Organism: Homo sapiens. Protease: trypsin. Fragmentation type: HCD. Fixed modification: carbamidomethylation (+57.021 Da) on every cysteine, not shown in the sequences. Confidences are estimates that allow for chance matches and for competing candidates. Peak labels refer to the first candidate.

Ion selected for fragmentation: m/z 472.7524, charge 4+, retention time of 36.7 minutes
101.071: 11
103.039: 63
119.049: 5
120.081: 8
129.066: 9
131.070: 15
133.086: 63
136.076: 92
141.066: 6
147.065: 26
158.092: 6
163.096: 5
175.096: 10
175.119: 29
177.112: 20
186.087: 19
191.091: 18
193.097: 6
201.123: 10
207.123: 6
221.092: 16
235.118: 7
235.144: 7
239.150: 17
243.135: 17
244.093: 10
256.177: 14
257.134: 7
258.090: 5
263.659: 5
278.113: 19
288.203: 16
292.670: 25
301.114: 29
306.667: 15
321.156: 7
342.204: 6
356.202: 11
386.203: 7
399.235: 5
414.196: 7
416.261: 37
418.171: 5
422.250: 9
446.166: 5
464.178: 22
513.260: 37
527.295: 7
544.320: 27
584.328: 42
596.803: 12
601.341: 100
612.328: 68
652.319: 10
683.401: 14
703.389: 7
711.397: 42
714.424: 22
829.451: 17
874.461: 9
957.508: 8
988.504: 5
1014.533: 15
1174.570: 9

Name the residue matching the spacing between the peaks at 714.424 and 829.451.
The gap is 115.027, which matches aspartate (D), residue mass 115.027.

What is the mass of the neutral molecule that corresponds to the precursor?
The calculation (m/z − 1.00728) × 4 returns 1886.980 Da.

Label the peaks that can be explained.
175.119 [y1+], 288.203 [y2+], 416.261 [y3+], 544.320 [y4+], 601.341 [y5+], 714.424 [y6+], 829.451 [y7+], 957.508 [y9+], 1014.533 [y10+], 256.177 [b2+], 513.260 [b4+], 257.134 [b4++], 612.328 [b5+], 306.667 [b5++], 711.397 [b6+], 356.202 [b6++], 874.461 [b7+], 988.504 [b9+], 1174.570 [b11+], 158.092 [y1-NH3+], 399.235 [y3-NH3+], 527.295 [y4-NH3+], 239.150 [b2-NH3+], 120.081 [b2-NH3++], 683.401 [a6+], 129.066 [GA internal], 186.087 [GQ internal], 193.097 [YG-CO internal], 221.092 [YG internal], 244.093 [GAD internal], 258.090 [PC internal], 278.113 [YGG internal], 301.114 [GGAD internal], 414.196 [DIGQ internal], 101.071 [immonium Q], 136.076 [immonium Y]

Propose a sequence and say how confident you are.
VRPCVVYGGADIGQQIR
Confidence: near certain, 99%

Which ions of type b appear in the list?
b2, b4, b5, b6, b7, b9 and b11.

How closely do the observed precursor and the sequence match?
The calculated value is m/z 472.7519, and the resulting error is +1.1 ppm.

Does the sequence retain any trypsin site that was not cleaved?
Missed sites: 0.

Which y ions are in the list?
y1, y2, y3, y4, y5, y6, y7, y9 and y10.